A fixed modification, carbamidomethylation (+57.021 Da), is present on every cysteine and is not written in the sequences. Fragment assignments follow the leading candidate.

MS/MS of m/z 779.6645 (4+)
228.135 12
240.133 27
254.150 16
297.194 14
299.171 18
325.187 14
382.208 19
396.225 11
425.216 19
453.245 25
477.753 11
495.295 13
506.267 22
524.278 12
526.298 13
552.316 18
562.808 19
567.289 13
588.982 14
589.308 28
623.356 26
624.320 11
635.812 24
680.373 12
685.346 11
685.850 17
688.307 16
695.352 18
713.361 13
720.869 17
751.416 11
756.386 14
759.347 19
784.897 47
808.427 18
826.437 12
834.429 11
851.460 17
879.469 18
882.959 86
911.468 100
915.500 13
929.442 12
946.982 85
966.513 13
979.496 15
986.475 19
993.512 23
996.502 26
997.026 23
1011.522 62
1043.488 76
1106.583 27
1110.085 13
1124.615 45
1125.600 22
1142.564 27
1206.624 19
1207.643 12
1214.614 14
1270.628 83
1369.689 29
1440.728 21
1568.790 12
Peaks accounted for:
688.307  y6
759.347  y7 +A
929.442  y9 +GI
986.475  y10 +G
1043.488  y11 +G
1142.564  y12 +V
1270.628  y14 +GA
635.812  y14++
1369.689  y15 +V
685.346  y15++
1440.728  y16 +A
720.869  y16++
756.386  y17++ +A
1568.790  y18 +G
784.897  y18++
834.429  y19++ +V
882.959  y20++ +P
588.982  y20+++
911.468  y21++ +G
946.982  y22++ +A
1110.085  y26++
915.500  y33+++
713.361  b10
826.437  b11 +L
1011.522  b14 +AGG
1124.615  b15 +L
979.496  y11-CH4SO
1206.624  y14-CH4SO
240.133  b3-H2O
425.216  b6-H2O
567.289  b8-H2O
624.320  b9-H2O
695.352  b10-H2O
808.427  b11-H2O
879.469  b12-H2O
993.512  b14-H2O
1106.583  b15-H2O
228.135  GGL internal
254.150  GPV internal
299.171  LAGG internal
325.187  VAGP internal
396.225  PVGAA internal
495.295  PVGAAV internal
685.850  y15++ 13C
Peptide candidates:
  GTVGGAAAGALAGGLVAGPVGAAVGAVGGGIAGHEM[Oxidation]AK	99%
Elemental formula: C133H223N41O43S
Monoisotopic mass: 3114.6244 Da
Mass error: +1.4 ppm
Explained intensity: 77%
Bonds covered: 21 of 37
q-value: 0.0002
Species: Ramazzottius varieornatus
Neutral mass: 3114.629 Da
Order taken from the database: G1-G5, A6-A10, G25-A26, G30-I31, G33-K38

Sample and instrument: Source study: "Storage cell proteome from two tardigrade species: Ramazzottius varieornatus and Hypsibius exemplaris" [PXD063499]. Species in the dataset: Ramazzottius varieornatus and Hypsibius exemplaris. Sample conditions: material: storage cells; treatment: starved 48 h. Cleaved with trypsin. Tandem mass spectra were obtained on Orbitrap Exploris 480 by means of HCD fragmentation.